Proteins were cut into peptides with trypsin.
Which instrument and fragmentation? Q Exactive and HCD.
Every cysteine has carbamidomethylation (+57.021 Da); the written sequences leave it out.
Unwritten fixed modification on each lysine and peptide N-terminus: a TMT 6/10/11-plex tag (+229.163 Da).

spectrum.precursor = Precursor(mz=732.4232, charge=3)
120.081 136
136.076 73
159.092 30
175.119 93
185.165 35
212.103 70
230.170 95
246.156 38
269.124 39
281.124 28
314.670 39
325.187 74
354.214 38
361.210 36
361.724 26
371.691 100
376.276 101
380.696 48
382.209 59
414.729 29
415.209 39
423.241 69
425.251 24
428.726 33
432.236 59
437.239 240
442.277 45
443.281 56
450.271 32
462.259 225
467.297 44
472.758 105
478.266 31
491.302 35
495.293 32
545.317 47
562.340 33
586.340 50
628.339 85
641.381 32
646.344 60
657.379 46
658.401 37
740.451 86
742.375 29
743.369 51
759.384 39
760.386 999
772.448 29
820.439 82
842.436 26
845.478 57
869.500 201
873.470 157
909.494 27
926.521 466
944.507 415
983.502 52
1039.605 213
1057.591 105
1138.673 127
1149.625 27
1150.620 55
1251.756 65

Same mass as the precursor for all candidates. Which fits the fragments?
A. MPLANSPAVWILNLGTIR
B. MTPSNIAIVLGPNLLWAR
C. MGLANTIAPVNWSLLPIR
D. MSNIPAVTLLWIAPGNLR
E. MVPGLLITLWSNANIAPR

Choose B, MTPSNIAIVLGPNLLWAR.

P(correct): 99%
Peak labels:
ion	m/z
immonium W	159.092
y1	175.119
int PN	212.103
cleaved tag	230.170
y2	246.156
int GPN	269.124
int PNL	325.187
b1	361.210
int LGPN	382.209
y3-NH3	415.209
y3	432.236
b2	462.259
y4	545.317
b4-H2O	628.339
y5-NH3	641.381
b4	646.344
y5	658.401
b5-H2O	742.375
b5	760.386
y6	772.448
a6	845.478
y7	869.500
b6	873.470
y8-NH3	909.494
y8	926.521
b7	944.507
y9	1039.605
b8	1057.591
y10	1138.673
y11	1251.756